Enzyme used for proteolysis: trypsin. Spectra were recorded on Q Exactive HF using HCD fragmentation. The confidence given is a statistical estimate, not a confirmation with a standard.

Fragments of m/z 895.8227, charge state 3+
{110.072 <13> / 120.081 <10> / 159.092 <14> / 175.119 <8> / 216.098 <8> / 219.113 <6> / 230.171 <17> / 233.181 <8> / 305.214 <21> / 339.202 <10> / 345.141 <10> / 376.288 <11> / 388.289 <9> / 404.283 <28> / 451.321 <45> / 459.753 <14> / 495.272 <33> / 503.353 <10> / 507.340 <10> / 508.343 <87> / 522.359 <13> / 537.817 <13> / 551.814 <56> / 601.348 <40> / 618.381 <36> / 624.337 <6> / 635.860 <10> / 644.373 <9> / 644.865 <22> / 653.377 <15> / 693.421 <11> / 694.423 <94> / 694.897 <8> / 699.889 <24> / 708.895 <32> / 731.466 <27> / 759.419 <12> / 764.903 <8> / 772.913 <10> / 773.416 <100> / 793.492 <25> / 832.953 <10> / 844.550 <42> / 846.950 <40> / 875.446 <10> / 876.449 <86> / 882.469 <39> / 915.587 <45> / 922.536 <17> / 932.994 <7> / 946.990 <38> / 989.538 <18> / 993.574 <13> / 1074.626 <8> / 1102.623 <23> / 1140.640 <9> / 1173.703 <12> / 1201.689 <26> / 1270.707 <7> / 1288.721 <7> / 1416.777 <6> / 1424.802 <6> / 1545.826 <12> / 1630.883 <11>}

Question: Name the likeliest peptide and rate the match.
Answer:
1. (+304.21)-RQEEAALVSQEFAEVWGK(+304.21) (confident, 99%)

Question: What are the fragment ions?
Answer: y_1 = 451.321, y_2 = 508.343, y_3 = 694.423, y_4 = 793.492, y_5 = 922.536, y_6 = 993.574, y_7 = 1140.640, b_5 2+ = 459.753, b_6 = 989.538, b_6 2+ = 495.272, b_7 = 1102.623, b_7 2+ = 551.814, b_8 = 1201.689, b_8 2+ = 601.348, b_9 = 1288.721, b_9 2+ = 644.865, b_10 = 1416.777, b_10 2+ = 708.895, b_11 = 1545.826, b_11 2+ = 773.416, b_12 2+ = 846.950, b_13 2+ = 882.469, b_14 2+ = 946.990, y_3-NH3 2+ = 339.202, b_9-H2O = 1270.707, b_9-H2O 2+ = 635.860, b_10-H2O 2+ = 699.889, b_11-NH3 2+ = 764.903, a_7 = 1074.626, internal SQ = 216.098, internal FA = 219.113, internal SQE = 345.141, F immonium = 120.081, W immonium = 159.092, cleaved tag = 305.214